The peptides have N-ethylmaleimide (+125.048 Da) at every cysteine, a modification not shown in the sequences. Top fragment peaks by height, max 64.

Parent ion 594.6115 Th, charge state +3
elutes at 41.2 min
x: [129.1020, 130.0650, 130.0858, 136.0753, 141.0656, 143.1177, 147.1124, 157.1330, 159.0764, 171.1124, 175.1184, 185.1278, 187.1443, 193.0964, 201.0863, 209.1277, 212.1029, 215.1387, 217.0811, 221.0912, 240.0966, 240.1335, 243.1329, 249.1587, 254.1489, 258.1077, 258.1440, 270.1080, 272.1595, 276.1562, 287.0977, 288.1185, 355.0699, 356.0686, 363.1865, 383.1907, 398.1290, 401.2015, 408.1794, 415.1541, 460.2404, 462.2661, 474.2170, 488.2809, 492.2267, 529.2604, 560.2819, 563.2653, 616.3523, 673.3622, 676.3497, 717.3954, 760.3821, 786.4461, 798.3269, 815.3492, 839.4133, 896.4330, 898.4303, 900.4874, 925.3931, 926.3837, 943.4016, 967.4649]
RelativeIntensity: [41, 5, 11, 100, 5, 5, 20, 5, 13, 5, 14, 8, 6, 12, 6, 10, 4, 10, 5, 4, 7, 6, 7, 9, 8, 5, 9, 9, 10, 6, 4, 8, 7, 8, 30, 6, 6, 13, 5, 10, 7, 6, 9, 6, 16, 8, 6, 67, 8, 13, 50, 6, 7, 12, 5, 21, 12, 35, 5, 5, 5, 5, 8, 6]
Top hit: TGLEQGNDAGYLAESEK
Match probability: 99%
Elemental formula: C74H116N20O31
Calculated monoisotopic mass: 1780.8115 Da
Precursor error: +0.6 ppm
Share of listed intensity explained: 79%
Protein: Trifunctional enzyme subunit alpha, mitochondrial (Hadha, Q64428)
Species: Rattus norvegicus
Measured neutral mass: 1780.813 Da
Peak assignments:
m/z 129.1020: y1-H2O
m/z 130.0858: y1-NH3
m/z 136.0753: immonium Y
m/z 141.0656: b2-H2O
m/z 143.1177: int(GL-CO)
m/z 147.1124: y1
m/z 157.1330: int(LA-CO)
m/z 159.0764: b2
m/z 171.1124: int(GL)
m/z 185.1278: int(LA)
m/z 193.0964: int(GY-CO)
m/z 201.0863: int(AE)
m/z 215.1387: int(LE-CO)
m/z 217.0811: int(ES)
m/z 221.0912: int(GY)
m/z 240.0966: int(EQ-H2O)
m/z 243.1329: int(LE)
m/z 254.1489: b3-H2O
m/z 258.1077: int(EQ)
m/z 258.1440: y2-H2O
m/z 270.1080: int(AES-H2O)
m/z 272.1595: b3
m/z 276.1562: y2
m/z 287.0977: int(GND)
m/z 288.1185: int(AES)
m/z 363.1865: y3
m/z 383.1907: b4-H2O
m/z 401.2015: b4
m/z 415.1541: int(QGND)
m/z 474.2170: y4-H2O
m/z 492.2267: y4
m/z 529.2604: b5
m/z 563.2653: y5
m/z 676.3497: y6
m/z 798.3269: b8-NH3
m/z 815.3492: b8
m/z 839.4133: y7
m/z 896.4330: y8
m/z 925.3931: b10-H2O
m/z 926.3837: b10-NH3
m/z 943.4016: b10
m/z 967.4649: y9

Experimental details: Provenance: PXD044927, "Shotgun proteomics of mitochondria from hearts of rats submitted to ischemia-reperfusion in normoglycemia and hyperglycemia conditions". This sample is of Rattus norvegicus origin. Proteins were proteolysed with trypsin. MS used: Q Exactive HF.